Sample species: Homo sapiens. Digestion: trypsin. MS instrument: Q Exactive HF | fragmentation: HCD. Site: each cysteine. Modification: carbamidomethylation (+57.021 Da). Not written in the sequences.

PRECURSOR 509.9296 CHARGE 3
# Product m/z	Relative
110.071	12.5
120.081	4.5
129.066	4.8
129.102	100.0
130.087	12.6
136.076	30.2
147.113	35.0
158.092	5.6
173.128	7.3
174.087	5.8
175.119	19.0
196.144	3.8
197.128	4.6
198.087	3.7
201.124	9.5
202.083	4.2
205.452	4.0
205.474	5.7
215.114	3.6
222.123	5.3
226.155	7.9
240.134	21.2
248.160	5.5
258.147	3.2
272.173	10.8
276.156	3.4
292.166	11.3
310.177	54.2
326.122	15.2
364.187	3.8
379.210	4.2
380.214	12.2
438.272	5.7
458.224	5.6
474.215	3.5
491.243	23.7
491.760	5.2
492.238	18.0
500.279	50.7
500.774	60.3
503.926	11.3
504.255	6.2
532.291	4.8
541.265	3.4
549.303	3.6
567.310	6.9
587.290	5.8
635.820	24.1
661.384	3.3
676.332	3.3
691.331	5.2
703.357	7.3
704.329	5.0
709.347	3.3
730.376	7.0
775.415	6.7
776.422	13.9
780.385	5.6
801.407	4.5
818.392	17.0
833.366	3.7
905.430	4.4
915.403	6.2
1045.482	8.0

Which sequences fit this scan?
EKPKEDAYEYKK [0.95]

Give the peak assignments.
y1	147.113
y3	438.272
y4	567.310
y5	730.376
y6	801.407
y8	1045.482
y9^2+	587.290
y10^2+	635.820
b2	258.147
b6^2+	364.187
b11^2+	691.331
y1-18	129.102
y1-17	130.087
y4-18	549.303
b2-18	240.134
b6-18	709.347
b7-18	780.385
parent-18^3+	503.926
parent-17^3+	504.255
int(PKEDA)	541.265
int(PKEDAY)	704.329
Y immonium	136.076

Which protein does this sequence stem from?
U3 small nucleolar ribonucleoprotein protein MPP10 (MPHOSPH10, O00566), residues 445 to 456.

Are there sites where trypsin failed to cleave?
Yes: after K4 and K11 (2 in all).